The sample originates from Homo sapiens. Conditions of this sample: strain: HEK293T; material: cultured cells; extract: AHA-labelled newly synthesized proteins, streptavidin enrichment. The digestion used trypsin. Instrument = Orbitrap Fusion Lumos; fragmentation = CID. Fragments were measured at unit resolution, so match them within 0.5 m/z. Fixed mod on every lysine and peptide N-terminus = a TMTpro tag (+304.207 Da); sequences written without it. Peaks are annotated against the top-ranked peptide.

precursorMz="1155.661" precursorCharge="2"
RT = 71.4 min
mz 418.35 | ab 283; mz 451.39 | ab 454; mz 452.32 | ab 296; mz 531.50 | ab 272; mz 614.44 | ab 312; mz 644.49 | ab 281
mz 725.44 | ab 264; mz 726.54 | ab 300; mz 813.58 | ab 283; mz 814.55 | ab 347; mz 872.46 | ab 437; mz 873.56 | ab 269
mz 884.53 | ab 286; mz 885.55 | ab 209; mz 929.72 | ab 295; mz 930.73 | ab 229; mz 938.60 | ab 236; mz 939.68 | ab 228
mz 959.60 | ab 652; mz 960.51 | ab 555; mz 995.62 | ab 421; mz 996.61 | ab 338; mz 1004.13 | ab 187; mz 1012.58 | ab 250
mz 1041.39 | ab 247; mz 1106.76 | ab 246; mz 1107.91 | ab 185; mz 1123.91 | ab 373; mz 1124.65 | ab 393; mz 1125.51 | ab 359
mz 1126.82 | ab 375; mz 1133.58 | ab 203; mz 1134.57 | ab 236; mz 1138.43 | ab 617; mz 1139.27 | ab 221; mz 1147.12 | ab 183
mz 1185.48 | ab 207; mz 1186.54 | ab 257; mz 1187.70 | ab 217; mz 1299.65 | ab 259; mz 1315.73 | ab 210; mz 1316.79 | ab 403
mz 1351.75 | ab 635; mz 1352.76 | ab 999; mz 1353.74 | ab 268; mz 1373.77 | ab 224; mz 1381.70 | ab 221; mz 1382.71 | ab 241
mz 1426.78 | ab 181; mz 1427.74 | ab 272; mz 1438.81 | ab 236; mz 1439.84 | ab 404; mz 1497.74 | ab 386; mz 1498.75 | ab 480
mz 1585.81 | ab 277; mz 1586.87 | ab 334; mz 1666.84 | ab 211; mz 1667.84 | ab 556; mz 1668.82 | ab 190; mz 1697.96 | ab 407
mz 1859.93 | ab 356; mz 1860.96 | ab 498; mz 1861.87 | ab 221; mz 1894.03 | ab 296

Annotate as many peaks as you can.
451.39 -> y1 +K, 614.44 -> y2 +Y, 938.60 -> y5 +PQV, 995.62 -> y6 +G, 1381.70 -> y9 +EEQ, 1666.84 -> y12 +GID, 418.35 -> b1 +I, 531.50 -> b2 +L, 644.49 -> b3 +I, 814.55 -> b5 +GI, 929.72 -> b6 +D, 1315.73 -> b9 +EEQ, 1859.93 -> b14, 1106.76 -> y7-17, 996.61 -> y6 13C, 1107.91 -> y7-17 13C, 1860.96 -> b14 13C

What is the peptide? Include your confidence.
ILIGIDEEQGPQVYK
Chance of being right: 0.99
Lower-ranked matches: none

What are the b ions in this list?
b1, b2, b3, b5, b6, b9 and b14.

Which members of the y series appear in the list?
y1, y2, y5, y6, y9 and y12.